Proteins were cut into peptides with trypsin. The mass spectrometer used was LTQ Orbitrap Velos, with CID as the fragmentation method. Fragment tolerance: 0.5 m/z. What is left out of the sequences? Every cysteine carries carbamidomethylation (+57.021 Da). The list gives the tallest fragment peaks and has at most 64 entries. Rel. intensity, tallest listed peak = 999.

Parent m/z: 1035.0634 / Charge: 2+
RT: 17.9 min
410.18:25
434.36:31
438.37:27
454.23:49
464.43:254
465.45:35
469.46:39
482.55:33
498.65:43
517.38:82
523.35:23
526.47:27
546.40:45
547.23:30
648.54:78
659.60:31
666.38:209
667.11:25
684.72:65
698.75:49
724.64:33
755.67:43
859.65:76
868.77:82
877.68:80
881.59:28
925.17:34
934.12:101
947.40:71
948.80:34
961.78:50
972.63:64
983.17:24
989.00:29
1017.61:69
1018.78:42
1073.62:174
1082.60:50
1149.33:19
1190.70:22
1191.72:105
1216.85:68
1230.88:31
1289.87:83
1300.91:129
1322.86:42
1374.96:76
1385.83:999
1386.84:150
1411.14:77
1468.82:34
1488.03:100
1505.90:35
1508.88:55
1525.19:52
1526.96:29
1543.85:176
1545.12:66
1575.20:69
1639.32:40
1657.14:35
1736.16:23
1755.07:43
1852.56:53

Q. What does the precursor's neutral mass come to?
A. 2068.112 Da = 2 × (m/z − 1.00728).

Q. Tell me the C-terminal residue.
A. Lysine, i.e. K.

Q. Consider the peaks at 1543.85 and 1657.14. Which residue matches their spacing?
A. Observed 113.29, residue mass 113.08, matched to leucine or isoleucine (L/I).

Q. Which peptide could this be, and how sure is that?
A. TTLPIGTPSQTLAEIQAEAK
Conf.: 99%
Alternative assignments: nothing close

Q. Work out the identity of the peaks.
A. 1385.83 -> y13; 666.38 -> b7-H2O; 1543.85 -> y15; 1073.62 -> y10; 1386.84 -> y13 iso1; 934.12 -> y18^2; 868.77 -> b9 or y17-H2O^2; 877.68 -> y17^2; 859.65 -> y8; 972.63 -> y9; 546.40 -> y5; 1505.90 -> b15-H2O; 1657.14 -> y16; 1468.82 -> y14-H2O; 659.60 -> y6; 1526.96 -> y15-NH3; 526.47 -> b5; 1736.16 -> y17-H2O

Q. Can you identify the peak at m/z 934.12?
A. The ion y18^2 gives the peak at m/z 934.12; it corresponds to the last 18 residues (LPIGTPSQTLAEIQAEAK), charge 2+.

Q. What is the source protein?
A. GYF domain-containing protein (A0A8R2M064), residues 1271 to 1290 (not unique: other genes encoding it, 10).

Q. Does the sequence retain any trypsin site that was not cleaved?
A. Count: 0.